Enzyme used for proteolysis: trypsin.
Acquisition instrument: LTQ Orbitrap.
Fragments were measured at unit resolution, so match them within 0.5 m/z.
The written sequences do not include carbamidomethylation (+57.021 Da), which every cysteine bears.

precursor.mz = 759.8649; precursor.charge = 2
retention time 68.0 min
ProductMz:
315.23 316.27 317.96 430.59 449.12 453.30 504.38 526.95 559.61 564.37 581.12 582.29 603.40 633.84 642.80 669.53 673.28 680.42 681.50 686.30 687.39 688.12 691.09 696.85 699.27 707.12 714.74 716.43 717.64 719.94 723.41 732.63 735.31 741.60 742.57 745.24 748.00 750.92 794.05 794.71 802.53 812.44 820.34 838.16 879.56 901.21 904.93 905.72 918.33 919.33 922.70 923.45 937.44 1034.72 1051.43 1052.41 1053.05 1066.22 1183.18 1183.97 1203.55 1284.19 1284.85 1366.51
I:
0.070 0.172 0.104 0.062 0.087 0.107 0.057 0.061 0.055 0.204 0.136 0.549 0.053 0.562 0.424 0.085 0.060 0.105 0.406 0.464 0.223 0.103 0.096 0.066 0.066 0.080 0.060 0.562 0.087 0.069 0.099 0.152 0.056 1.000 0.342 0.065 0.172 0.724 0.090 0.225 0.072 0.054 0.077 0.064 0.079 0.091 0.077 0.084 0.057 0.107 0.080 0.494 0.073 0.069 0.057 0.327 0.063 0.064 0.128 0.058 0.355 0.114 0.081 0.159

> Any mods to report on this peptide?
Yes. Mods: a heavy SILAC label on K12.

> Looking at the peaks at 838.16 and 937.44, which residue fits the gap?
The peaks are 99.28 apart, matching valine (V) with residue mass 99.07.

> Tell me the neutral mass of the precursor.
1517.715 Da, obtained as 2 × (m/z − 1.00728).

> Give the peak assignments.
316.27 is y2 +YK[Label:13C(6)]; 453.30 is y3 +H; 582.29 is y4 +E; 681.50 is y5 +V; 923.45 is y7 +EL; 1052.41 is y8 +E; 526.95 is y8^2; 1284.85 is y10 +TM; 642.80 is y10^2; 686.30 is y11^2 +S; 838.16 is b7; 937.44 is b8 +V; 1203.55 is b10 +EH; 1366.51 is b11 +Y; 564.37 is y4-H2O; 317.96 is b3-H2O; 449.12 is b4-H2O; 707.12 is b6-H2O; 820.34 is b7-H2O; 919.33 is b8-H2O; 750.92 is prec-H2O^2

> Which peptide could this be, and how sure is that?
FSTMEELVEHYK[Label:13C(6)]
Posterior probability: 99%

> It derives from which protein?
SH2/SH3 adapter protein Nck1 (Nck1, Q99M51), residues 346 to 357; number of other genes with the same peptide: 1.

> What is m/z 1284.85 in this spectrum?
Ion: y10. m/z: 1284.85. Corresponds to the last 10 residues (TMEELVEHYK), charge 1+.